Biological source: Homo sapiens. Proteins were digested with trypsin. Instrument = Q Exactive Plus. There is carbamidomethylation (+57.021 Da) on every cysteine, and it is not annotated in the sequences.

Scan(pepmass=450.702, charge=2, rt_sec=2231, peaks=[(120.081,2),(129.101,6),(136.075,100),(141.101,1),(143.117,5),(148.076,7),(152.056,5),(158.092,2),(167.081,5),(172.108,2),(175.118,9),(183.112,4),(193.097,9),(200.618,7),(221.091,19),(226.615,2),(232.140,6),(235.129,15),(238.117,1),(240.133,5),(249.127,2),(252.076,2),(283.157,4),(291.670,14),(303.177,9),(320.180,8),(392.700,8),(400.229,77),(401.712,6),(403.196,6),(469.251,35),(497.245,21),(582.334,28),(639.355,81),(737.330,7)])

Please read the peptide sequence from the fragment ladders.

Since the precursor at m/z 450.702 has charge 2+, its neutral mass is 899.389 Da.

y series, read from the C-terminus, starting from water plus a proton (19.018):
y1 175.118: +156.100 = R
y2 232.140: +57.022 = G
y3 303.177: +71.037 = A
y4 400.229: +97.052 = P
y(n) 737.330: +337.101 = residues not identified by this step
Subtract the last y ion from the whole peptide (MH+): 163.07 = Y

That gives Y[337.101 Da]PAGR; these steps do not settle the rest.

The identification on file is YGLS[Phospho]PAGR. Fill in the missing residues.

- GLS[Phospho]: calculated 337.104, observed 337.101
Its calculated mass is 899.390 Da, and the precursor gives 899.389.

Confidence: near certain
Matched peaks:
175.118	y1
232.140	y2
303.177	y3
400.229	y4
200.618	y4++
737.330	y7
221.091	b2
158.092	y1-NH3
469.251	y5-H3PO4
235.129	y5-H3PO4++
582.334	y6-H3PO4
291.670	y6-H3PO4++
639.355	y7-H3PO4
320.180	y7-H3PO4++
403.196	b4-H3PO4
193.097	a2
401.712	p-H3PO4++
136.075	immonium Y